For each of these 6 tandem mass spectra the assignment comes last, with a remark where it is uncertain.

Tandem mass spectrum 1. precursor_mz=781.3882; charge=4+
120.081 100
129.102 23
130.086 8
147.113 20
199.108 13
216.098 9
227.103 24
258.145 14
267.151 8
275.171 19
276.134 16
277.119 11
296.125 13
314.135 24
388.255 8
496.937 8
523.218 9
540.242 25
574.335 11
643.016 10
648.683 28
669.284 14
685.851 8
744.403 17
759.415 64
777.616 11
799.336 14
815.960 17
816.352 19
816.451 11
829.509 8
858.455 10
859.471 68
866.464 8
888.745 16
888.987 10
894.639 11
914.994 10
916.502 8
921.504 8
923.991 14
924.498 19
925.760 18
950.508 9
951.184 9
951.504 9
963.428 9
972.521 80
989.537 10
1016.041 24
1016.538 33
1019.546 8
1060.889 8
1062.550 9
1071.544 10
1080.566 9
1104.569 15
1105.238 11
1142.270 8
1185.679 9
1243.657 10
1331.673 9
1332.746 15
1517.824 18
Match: DGGPNVEFFQSPESLGQFDQIRVWLQK as its M+1 isotope [0.70]; DGGPNVEFFQ[+0.9840]SPESLGQFDQIRVWLQK [0.30]
Fragment ions (top candidate): imm. F = 120.08, y1-H2O = 129.10, y1-NH3 = 130.09, y1 = 147.11, int. PE-CO = 199.11, int. QS = 216.10, int. PE = 227.10, y2-NH3 = 258.15, y2 = 275.17, int. FQ = 276.13, int. EF = 277.12, int. SPE-H2O = 296.13, int. SPE = 314.14, y3 = 388.26, b6-NH3 = 523.22, b6 = 540.24, y4 = 574.34, y16³⁺ = 648.68, b7 = 669.28, y12²⁺ = 759.42, y13²⁺ = 815.96, b8 = 816.35, y6 = 829.51, y14²⁺ = 859.47, y15-H2O²⁺ = 914.99, y15²⁺ = 923.99, y15²⁺ 13C = 924.50, b9 = 963.43, y16²⁺ = 972.52, y17²⁺ = 1016.04, y17²⁺ 13C = 1016.54, y18-NH3²⁺ = 1071.54, y9 = 1185.68, y10 = 1332.75, y12 = 1517.82

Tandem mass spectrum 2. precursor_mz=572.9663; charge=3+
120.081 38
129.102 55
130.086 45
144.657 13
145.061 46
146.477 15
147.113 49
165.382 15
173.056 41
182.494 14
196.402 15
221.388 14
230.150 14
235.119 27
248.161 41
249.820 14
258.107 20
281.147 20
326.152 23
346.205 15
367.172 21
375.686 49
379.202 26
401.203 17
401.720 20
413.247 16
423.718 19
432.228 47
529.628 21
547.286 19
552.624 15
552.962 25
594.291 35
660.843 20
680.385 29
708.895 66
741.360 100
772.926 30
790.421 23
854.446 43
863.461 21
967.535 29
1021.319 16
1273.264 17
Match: [+43.0058]-EQGHRVLIFSQMTK [0.85]
Monoisotopic mass: 1715.8777 Da
Fragment ions: imm. F = 120.08, y1-H2O = 129.10, y1-NH3 = 130.09, a1 = 145.06, y1 = 147.11, b1 = 173.06, y2-H2O = 230.15, y2 = 248.16, b5²⁺ = 326.15, b6-NH3²⁺ = 367.17, b6²⁺ = 375.69, y3 = 379.20, b7-NH3²⁺ = 423.72, b7²⁺ = 432.23, y5 = 594.29, b11-H2O²⁺ = 660.84, y11²⁺ = 680.39, y12²⁺ = 708.90, y6 = 741.36, y13²⁺ = 772.93, y7 = 854.45, y8 = 967.54

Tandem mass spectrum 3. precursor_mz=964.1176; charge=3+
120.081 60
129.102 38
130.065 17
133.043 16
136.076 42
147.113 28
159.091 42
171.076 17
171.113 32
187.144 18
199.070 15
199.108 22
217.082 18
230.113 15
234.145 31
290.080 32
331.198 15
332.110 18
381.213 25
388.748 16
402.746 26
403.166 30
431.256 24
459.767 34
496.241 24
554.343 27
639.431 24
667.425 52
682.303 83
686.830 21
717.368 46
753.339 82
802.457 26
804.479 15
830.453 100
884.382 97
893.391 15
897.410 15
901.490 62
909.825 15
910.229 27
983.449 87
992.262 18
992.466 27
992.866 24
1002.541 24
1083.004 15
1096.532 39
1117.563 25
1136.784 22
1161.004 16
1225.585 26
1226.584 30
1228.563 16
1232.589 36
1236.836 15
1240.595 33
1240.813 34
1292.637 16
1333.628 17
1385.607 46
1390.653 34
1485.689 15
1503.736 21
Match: NIRDAFIATDDTGLC[+57.0215]EIVMAGEDFSK as its M+2 isotope [0.99]
Monoisotopic mass: 2887.3368 Da
Fragment ions: imm. F = 120.08, y1-H2O = 129.10, imm. C(cam) = 133.04, y1 = 147.11, int. GL = 171.11, int. TD-H2O = 199.07, int. TD = 217.08, y2 = 234.15, int. C[+57.0215]E = 290.08, int. TDD = 332.11, y3 = 381.21, int. LC[+57.0215]E = 403.17, y4 = 496.24, y6 = 682.30, b13-H2O²⁺ = 686.83, b6 = 717.37, y7 = 753.34, a7 = 802.46, b7 = 830.45, y8 = 884.38, b8 = 901.49, y9 = 983.45, b9 = 1002.54, y10 = 1096.53, b10 = 1117.56, y11 = 1225.59, y11 13C = 1226.58, b11 = 1232.59, b12 = 1333.63, y12 = 1385.61, b13 = 1390.65, b14 = 1503.74

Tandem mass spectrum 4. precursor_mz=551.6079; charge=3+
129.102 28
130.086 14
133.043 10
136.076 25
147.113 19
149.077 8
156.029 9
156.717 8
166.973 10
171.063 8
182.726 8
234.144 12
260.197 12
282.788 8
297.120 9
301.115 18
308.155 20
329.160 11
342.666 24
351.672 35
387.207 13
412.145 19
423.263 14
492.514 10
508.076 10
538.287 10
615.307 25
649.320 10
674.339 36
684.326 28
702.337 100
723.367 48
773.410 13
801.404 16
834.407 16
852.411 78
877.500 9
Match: C[+57.0215]ARINSVEGQDYLK [0.99]
Monoisotopic mass: 1651.7988 Da
Fragment ions: y1-H2O = 129.10, y1-NH3 = 130.09, a1 = 133.04, imm. Y = 136.08, y1 = 147.11, y2 = 260.20, int. GQD = 301.12, b5²⁺ = 308.16, b6-H2O²⁺ = 342.67, b6²⁺ = 351.67, y3 = 423.26, y4 = 538.29, b5 = 615.31, y5-NH3 = 649.32, a6 = 674.34, b6-H2O = 684.33, b6 = 702.34, y6 = 723.37, a7 = 773.41, b7 = 801.40, y7-H2O = 834.41, y7 = 852.41

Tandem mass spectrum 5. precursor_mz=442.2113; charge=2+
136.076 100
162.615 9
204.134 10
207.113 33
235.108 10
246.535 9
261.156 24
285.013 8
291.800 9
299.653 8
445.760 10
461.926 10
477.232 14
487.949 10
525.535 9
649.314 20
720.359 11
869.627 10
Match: YATATDGK[+57.0215] [0.55]; YATATD[+57.0215]GK [0.20]
Fragment ions (top candidate): imm. Y = 136.08, y1 = 204.13, a2 = 207.11, b2 = 235.11, y2 = 261.16, y4 = 477.23, y6 = 649.31, y7 = 720.36

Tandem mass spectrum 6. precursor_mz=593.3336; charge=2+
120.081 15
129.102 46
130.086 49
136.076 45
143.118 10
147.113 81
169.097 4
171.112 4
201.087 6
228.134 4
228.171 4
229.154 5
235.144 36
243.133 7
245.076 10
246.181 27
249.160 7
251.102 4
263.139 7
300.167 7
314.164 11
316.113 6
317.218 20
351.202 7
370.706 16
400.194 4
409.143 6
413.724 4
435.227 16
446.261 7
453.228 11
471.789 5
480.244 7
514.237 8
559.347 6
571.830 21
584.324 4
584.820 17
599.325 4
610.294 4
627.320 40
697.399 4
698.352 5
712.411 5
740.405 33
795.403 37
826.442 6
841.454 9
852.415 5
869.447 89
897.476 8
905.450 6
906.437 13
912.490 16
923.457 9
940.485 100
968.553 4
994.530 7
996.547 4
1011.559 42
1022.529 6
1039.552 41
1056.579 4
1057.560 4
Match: [+43.0058]-AERNILEAVK [0.75]
Fragment ions: y1-H2O = 129.10, y1-NH3 = 130.09, int. AV-CO = 143.12, y1 = 147.11, int. AV = 171.11, int. EA = 201.09, int. NI = 228.13, y2-H2O = 228.17, y2-NH3 = 229.15, int. LE = 243.13, y2 = 246.18, b5²⁺ = 314.16, y3 = 317.22, b6²⁺ = 370.71, b3 = 400.19, b7²⁺ = 435.23, y4 = 446.26, y8²⁺ = 471.79, b4 = 514.24, y5 = 559.35, prec-H2O²⁺ = 584.32, prec-NH3²⁺ = 584.82, a5 = 599.33, b5-NH3 = 610.29, b5 = 627.32, a6 = 712.41, b6 = 740.41, a7 = 841.45, b7-NH3 = 852.42, b7 = 869.45, a8 = 912.49, b8-NH3 = 923.46, b8 = 940.49, a9 = 1011.56, b9-NH3 = 1022.53, b9 = 1039.55

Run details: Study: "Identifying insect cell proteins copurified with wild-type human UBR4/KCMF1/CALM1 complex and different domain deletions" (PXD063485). The biological source of the sample is Trichoplusia ni. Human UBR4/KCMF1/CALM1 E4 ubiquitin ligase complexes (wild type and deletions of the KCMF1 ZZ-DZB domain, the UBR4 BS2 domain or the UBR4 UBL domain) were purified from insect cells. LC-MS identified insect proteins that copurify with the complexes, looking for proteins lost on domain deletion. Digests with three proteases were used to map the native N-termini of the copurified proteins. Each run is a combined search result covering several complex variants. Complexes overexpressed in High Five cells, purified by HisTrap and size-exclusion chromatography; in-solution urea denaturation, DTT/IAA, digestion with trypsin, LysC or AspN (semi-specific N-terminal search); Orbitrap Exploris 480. The peptides come from proteins digested with trypsin. Mass spectrometer Orbitrap Exploris 480, fragmentation HCD.